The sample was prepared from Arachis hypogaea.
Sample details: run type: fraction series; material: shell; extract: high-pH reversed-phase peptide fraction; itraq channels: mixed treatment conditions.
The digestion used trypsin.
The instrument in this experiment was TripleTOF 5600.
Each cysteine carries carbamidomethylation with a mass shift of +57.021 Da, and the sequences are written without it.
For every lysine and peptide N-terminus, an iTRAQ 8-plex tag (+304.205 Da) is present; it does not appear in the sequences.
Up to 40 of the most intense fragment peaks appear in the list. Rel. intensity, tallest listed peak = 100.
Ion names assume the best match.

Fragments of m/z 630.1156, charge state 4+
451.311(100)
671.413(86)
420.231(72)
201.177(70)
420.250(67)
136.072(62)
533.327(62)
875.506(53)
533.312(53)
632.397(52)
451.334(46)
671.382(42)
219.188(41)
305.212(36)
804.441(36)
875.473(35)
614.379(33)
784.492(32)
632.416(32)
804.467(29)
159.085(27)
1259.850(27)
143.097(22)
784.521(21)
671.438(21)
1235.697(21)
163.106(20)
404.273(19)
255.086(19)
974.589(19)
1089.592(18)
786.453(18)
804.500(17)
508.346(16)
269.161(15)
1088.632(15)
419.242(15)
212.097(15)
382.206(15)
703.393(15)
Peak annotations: 451.311 [y1] | 614.379 [y2] | 671.413 [y3] | 784.492 [y4] | 533.327 [b2] | 632.397 [b3] | 804.441 [b5] | 875.473 [b6] | 305.212 [tag ion]
Candidate: DLVN[Deamidated]GAVGGFVAGATVLGYK
Assignment confidence: 85%
Also possible: something unlisted - 15%
Modified residues: deamidation on N4
Error: +9.2 ppm
Intensity explained: 33%
Bonds covered: 8 of 19
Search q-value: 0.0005
Protein match: Uncharacterized protein (Ahy_A06g026658, A0A444YHD0)
Location: 93-112
Precursor neutral mass: 2516.433 Da